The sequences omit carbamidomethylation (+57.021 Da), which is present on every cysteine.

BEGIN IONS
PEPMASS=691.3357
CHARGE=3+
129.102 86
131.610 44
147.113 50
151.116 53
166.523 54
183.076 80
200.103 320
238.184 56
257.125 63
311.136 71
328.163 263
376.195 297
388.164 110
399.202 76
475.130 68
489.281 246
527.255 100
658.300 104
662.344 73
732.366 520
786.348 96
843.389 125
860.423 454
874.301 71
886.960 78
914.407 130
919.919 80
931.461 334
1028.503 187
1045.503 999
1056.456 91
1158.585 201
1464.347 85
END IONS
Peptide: AQQAQMQQLNAQNEISNR [0.99]
Modified residues: none
Calculated monoisotopic mass: 2070.9865 Da
Explained intensity: 77%
Bonds covered: 12 of 17
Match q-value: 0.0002
Taxon: Trichoplusia ni
Order taken from the database: A1-Q2, N13-E14, S16-R18
Peak annotations: 1045.50 y9, 732.37 y6, 860.42 y7, 931.46 y8, 200.10 b2, 376.20 y3, 328.16 b3, 489.28 y4, 1158.59 y10, 843.39 y7-NH3, 388.16 QMQ internal, 658.30 b6, 527.26 b5, 183.08 b2-NH3, 399.20 b4, 311.14 b3-NH3, 257.13 QQ internal

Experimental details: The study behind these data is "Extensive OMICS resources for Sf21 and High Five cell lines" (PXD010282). The study covers Spodoptera frugiperda and Trichoplusia ni. Sample details: strain: High Five; material: cells; extract: tryptic peptides, high pH reversed-phase prefractionated; method: MaxQuant Andromeda peak list, HCD FTMS. Protein digestion was performed with trypsin. Processing: isotope clusters collapsed and converted to charge 1; other peaks left as measured.